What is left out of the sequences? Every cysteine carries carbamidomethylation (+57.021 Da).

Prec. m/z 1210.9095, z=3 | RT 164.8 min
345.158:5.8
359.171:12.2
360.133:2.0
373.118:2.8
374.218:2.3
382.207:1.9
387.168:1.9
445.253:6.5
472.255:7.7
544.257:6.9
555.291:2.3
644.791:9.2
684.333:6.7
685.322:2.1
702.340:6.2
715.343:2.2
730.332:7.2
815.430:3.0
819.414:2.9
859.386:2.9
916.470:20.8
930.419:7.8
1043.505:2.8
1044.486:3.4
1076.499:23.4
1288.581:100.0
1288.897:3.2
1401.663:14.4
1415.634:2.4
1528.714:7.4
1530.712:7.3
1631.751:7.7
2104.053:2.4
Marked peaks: y3+ 374.218; y4+ 445.253; y7+ 819.414; y8+ 916.470; y9+ 1076.499; y11+ 1288.581; y11++ 644.791; y12+ 1401.663; y13+ 1530.712; y14+ 1631.751; b3+ 360.133; b5+ 544.257; b6+ 730.332; b7+ 859.386; b8+ 930.419; b9+ 1043.505; b12+ 1415.634; b13+ 1528.714; a6+ 702.340; int(CLA) 345.158; int(PNF) 359.171; int(PDC) 373.118; int(AWE) 387.168; int(LPNF) 472.255
Call: AQCLAWEALEDQLPNFLTELPDCPCTLAQAR
Confidence in the match: near certain
Modified residues: only the fixed ones
Chemical formula: C157H244N42O51S3
Calculated mass: 3629.6953 Da
Precursor error: +3.1 ppm
Explained intensity: 91%
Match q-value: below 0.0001
Measured neutral mass: 3629.707 Da
Order taken from the database: A1-C3, L4-A5, E10-Q12, P14-L17, P21-D22, C25-L27, Q29-R31

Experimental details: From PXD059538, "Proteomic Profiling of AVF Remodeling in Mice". Organism(s): Mus musculus. Sample conditions: material: inferior vena cava tissue; time: postoperative day 7. Protein cleavage by trypsin. Note that the instrument was Q Exactive HF.